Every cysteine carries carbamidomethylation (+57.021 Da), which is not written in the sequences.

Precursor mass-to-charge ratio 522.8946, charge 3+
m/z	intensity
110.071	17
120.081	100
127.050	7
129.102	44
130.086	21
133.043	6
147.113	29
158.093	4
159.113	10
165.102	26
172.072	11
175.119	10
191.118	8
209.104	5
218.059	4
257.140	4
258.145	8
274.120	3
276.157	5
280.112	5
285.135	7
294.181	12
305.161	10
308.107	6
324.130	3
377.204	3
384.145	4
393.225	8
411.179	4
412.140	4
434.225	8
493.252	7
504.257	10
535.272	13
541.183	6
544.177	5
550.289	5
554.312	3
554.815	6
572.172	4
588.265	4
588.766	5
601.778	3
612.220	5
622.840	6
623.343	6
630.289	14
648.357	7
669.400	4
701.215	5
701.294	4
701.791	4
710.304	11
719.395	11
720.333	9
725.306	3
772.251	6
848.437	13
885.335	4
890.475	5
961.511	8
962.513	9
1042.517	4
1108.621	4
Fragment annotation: 110.071 H immonium, 120.081 F immonium, 129.102 y1-H2O+, 130.086 y1-NH3+, 133.043 C(cam) immonium, 147.113 y1+, 209.104 y4-NH3++, 218.059 internal-CG, 258.145 y2-H2O+, 276.157 y2+, 280.112 a2+, 308.107 b2+, 324.130 internal-GHE, 377.204 y3+, 412.140 internal-GCGH, 434.225 y4+, 493.252 y9++, 535.272 y5+, 601.778 y11++, 630.289 y12++, 648.357 y6+, 701.294 y13-H2O++, 701.791 y13-H2O++ M+1, 710.304 y13++, 719.395 y7+, 848.437 y8+, 1042.517 y10+
Top candidate: FCGCGHEALTGTEK
Assignment confidence: 0.99
Competing matches: -
Elemental formula: C64H99N19O23S2; Explained intensity: 59%; Backbone bonds with an ion: 13 of 13; Source protein: Myelin proteolipid protein (PLP1, P60201); Species: Homo sapiens; Measured neutral mass: 1565.662 Da

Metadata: The sample analysed here came from Homo sapiens. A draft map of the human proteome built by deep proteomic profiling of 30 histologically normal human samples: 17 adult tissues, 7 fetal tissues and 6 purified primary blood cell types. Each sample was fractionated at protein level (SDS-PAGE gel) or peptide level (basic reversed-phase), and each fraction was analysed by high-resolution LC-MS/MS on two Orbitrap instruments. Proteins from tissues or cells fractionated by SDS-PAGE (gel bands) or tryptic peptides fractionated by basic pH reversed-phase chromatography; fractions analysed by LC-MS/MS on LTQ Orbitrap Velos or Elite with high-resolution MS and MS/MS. Recorded for this sample: clinical group: histologically normal; time: adult; material: spinal cord; extract: basic reversed-phase peptide fractionation; method: basic reversed-phase fractionation, LTQ Orbitrap Elite; fraction: 03. Frag. method: HCD.